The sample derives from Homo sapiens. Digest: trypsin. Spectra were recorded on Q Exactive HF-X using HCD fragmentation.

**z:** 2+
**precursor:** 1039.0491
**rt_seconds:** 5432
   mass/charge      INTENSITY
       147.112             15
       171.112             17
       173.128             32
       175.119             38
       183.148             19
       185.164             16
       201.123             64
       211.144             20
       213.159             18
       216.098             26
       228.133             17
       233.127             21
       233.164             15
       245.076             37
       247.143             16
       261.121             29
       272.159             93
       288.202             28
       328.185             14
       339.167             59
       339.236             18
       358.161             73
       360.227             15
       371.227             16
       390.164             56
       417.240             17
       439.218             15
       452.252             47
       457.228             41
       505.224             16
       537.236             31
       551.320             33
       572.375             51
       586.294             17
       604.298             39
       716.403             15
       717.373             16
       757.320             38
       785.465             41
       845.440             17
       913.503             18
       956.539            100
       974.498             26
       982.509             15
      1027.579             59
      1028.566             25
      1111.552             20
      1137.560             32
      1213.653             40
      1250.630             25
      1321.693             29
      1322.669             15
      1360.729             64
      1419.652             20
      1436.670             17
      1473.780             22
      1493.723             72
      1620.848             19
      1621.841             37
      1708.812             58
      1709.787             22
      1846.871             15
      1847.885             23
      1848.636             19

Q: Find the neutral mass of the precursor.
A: 2076.084 Da, calculated as (m/z − 1.00728) × 2.

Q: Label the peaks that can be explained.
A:
  147.112 y1 +K
  572.375 y5
  956.539 y9
  1027.579 y10 +A
  1213.653 y11 +W
  1360.729 y12 +F
  1620.848 y14 +FI
  245.076 b2 +ED
  358.161 b3 +L
  457.228 b4 +V
  604.298 b5 +F
  717.373 b6 +I
  439.218 b4-H2O
  586.294 b5-H2O
  328.185 int. DLV
  339.236 int. PLK
  360.227 int. LVF
  1621.841 y14 isotope

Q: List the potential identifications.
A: EDLVFIFWAPESAPLKSK [0.99]
Apparently also in the isolation window: TNGKEPELLEPIPYEFMA [z=2] - b2 216.098, y6 757.320, b10 1111.552, b12 1321.693, y11 1322.669